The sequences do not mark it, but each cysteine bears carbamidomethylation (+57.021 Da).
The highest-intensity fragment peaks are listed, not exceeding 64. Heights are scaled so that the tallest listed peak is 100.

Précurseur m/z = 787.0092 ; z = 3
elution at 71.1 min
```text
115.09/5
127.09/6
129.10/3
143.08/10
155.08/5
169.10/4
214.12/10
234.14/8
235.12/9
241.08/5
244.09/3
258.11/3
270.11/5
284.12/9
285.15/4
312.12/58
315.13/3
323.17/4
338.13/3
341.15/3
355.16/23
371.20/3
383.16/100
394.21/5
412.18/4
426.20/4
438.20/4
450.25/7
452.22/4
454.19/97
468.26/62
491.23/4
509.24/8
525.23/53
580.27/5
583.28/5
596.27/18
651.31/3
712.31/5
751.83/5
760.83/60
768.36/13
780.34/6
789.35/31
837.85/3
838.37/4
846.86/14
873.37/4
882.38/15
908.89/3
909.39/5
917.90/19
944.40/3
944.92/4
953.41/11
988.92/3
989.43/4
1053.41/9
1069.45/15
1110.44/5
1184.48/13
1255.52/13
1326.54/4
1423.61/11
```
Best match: [Gln->pyro-Glu]-QEAAAAAADGPPAADGEDGQDPHSK
ID confidence: 99%
Monoisotopic mass: 2357.9996 Da
Mass error: +2.6 ppm
Matched intensity: 94%
Bond coverage: 18 of 24
From protein: Thioredoxin domain-containing protein 5 (TXNDC5, Q8NBS9)
Position in protein: 39-63
Species: Homo sapiens
Precursor neutral mass: 2358.006 Da
What each peak is:
```text
115.09/5 "internal AA-CO"
127.09/6 "internal GP-CO"
129.10/3 "y1-H2O"
143.08/10 "internal AA"
155.08/5 "internal GP"
169.10/4 "internal PA"
214.12/10 "internal AAA"
234.14/8 "y2"
235.12/9 "internal PH"
241.08/5 "b2"
244.09/3 "internal QD"
258.11/3 "internal AAD"
270.11/5 "internal DGP"
284.12/9 "a3"
285.15/4 "internal AAAA"
312.12/58 "b3"
315.13/3 "internal AADG"
323.17/4 "internal GPPA"
338.13/3 "?"
341.15/3 "internal QDP"
355.16/23 "a4"
371.20/3 "y3"
383.16/100 "b4"
394.21/5 "?"
412.18/4 "internal PAADG"
426.20/4 "a5"
438.20/4 "?"
450.25/7 "y4-H2O"
452.22/4 "internal PPAAD"
454.19/97 "b5"
468.26/62 "y4"
491.23/4 "?"
509.24/8 "internal PPAADG"
525.23/53 "b6"
580.27/5 "?"
583.28/5 "y5"
596.27/18 "b7"
651.31/3 "?"
712.31/5 "y14++"
751.83/5 "y15-H2O++"
760.83/60 "y15++"
768.36/13 "y7"
780.34/6 "y16-H2O++"
789.35/31 "y16++"
837.85/3 "y17-H2O++"
838.37/4 "?"
846.86/14 "y17++"
873.37/4 "y18-H2O++"
882.38/15 "y18++"
908.89/3 "y19-H2O++"
909.39/5 "y19-NH3++"
917.90/19 "y19++"
944.40/3 "y20-H2O++"
944.92/4 "?"
953.41/11 "y20++"
988.92/3 "y21++"
989.43/4 "y21++ isotope"
1053.41/9 "?"
1069.45/15 "y10"
1110.44/5 "?"
1184.48/13 "y11"
1255.52/13 "y12"
1326.54/4 "?"
1423.61/11 "y14"
```

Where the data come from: The sample was taken from Homo sapiens. Fragmentation type: HCD.